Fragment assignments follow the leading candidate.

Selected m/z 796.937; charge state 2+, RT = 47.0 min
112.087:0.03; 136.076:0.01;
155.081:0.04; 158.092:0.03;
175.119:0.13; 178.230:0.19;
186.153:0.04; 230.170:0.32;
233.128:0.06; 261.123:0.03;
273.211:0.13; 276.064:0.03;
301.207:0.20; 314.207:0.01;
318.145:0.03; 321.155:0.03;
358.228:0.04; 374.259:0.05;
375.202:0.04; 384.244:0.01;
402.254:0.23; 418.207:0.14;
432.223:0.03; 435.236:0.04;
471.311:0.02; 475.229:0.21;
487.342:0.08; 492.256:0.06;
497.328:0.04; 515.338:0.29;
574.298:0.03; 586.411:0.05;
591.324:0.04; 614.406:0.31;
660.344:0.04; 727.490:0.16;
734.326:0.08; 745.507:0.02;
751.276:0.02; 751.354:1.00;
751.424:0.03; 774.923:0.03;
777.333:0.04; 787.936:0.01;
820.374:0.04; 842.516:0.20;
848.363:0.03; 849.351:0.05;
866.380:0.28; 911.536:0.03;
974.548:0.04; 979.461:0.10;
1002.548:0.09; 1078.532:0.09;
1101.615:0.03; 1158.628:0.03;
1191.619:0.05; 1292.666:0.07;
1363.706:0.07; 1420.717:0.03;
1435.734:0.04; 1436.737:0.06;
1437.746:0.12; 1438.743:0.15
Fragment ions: 112.087 Imm-R-NH3, 136.076 Imm-Y, 155.081 int. GP, 158.092 y1-NH3, 175.119 y1, 230.170 whole tag, 233.128 int. PY-CO, 261.123 int. PY, 273.211 a1, 276.064 int. N(deam)C(cam), 301.207 b1, 314.207 int. TLV, 318.145 int. GPY, 321.155 y2-NH3, 374.259 a2, 384.244 b2-H2O, 402.254 b2, 418.207 y3-NH3, 435.236 y3, 475.229 y4-NH3, 487.342 a3, 492.256 y4, 497.328 b3-H2O, 515.338 b3, 574.298 y5-NH3, 586.411 a4, 591.324 y5, 614.406 b4, 727.490 b5, 734.326 y6-NH3, 751.354 y6, 787.936 p-H2O²⁺, 842.516 b6, 849.351 y7-NH3, 866.380 y7, 974.548 a7, 979.461 y8, 1002.548 b7, 1078.532 y9, 1101.615 b8, 1158.628 b9, 1191.619 y10, 1292.666 y11
Best hit: (tmt)-ATLVLN(deam)C(cam)VGPYR - very strong
Elemental formula: C68[13C]4H118N17[15N]O20S; Share of listed intensity explained: 82%; Backbone bonds with an ion: 10 of 11; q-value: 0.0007; From protein: Saccharopine dehydrogenase-like oxidoreductase (Sccpdh, Q6AY30); Location: 92-103; Organism: Rattus norvegicus; Order taken from the database: P10-Y11

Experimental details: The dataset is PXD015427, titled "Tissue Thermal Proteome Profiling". Taxonomy: Rattus norvegicus. Enzymatic digestion was performed using trypsin. Spectra were recorded on Q Exactive using HCD fragmentation.